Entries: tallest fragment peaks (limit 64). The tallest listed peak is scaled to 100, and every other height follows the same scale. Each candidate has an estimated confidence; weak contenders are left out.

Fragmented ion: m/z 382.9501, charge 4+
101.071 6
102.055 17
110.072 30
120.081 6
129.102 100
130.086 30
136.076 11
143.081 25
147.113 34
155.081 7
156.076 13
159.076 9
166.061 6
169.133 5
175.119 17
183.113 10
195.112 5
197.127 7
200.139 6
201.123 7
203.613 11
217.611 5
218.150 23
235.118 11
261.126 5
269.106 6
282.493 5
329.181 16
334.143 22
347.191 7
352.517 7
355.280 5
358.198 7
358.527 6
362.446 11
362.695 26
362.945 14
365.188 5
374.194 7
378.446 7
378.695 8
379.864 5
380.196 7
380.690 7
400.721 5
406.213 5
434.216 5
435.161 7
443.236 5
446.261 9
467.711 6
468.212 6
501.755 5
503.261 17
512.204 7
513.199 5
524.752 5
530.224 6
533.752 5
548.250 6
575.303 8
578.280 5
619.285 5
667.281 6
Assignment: QKGHDM[+15.9949]KIEVEAK (probable)
Theoretical neutral mass: 1527.7715 Da
Precursor mass error: -0.2 ppm
Matched intensity: 46%
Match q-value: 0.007
Source protein: Pregnancy zone protein (Pzp, Q61838)
Residues: 312-324
Precursor neutral mass: 1527.771 Da
Residues the ladder does not order: Q1-I8
Fragment annotation:
101.071: a1
102.055: imm. E
110.072: imm. H
120.081: b2-H2O++
129.102: y1-H2O
130.086: y1-NH3
147.113: y1
200.139: y2-H2O
201.123: y2-NH3
217.611: b4-NH3++
218.150: y2
329.181: y3-H2O
347.191: y3
378.446: precursor-H2O++++
378.695: precursor-NH3++++
434.216: b4-NH3
446.261: y4
533.752: b9-NH3++
575.303: y5

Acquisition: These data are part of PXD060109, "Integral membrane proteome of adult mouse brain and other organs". The analysed material came from Mus musculus. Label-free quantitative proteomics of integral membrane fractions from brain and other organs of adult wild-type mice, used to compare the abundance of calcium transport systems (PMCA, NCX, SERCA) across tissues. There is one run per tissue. Experimental condition: genotype: wild type; material: lung; extract: integral membrane fraction (carbonate-extracted); time: adult. The peptides result from digestion with trypsin.